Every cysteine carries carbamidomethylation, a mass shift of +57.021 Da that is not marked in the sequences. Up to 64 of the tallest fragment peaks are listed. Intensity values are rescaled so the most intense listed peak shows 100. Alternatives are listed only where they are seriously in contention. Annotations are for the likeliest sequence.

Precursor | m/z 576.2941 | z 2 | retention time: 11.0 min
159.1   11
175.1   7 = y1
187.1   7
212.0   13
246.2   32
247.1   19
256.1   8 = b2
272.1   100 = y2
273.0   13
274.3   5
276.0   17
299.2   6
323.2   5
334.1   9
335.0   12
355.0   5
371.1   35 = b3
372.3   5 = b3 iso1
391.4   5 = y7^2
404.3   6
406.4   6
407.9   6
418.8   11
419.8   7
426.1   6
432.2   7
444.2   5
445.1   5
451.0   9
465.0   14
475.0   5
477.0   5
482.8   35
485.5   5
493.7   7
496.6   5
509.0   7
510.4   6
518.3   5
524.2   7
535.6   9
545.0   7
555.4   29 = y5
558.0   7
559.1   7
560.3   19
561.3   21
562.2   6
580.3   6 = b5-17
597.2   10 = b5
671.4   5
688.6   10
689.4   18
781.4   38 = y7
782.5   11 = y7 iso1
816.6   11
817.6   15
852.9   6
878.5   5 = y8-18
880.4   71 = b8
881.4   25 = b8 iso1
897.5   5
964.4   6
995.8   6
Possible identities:
* VRDPEPGEPR - almost certain, 98%
Modifications: none | Calculated monoisotopic mass: 1150.5731 Da | Precursor mass error: +0.5 ppm | Measured neutral mass: 1150.574 Da

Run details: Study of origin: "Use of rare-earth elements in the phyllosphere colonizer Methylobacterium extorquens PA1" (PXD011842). This sample is of Methylorubrum extorquens PA1 origin. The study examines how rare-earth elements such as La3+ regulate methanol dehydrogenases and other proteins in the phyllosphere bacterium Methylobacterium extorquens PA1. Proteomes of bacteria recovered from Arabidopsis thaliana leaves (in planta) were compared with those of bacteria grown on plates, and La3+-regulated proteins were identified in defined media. Conditions of this sample: strain: PA1; material: bacterial cells. The digestion used trypsin. Precursors were fragmented using HCD; instrument: Orbitrap Fusion. MS2 resolution: low (0.5 m/z tolerance).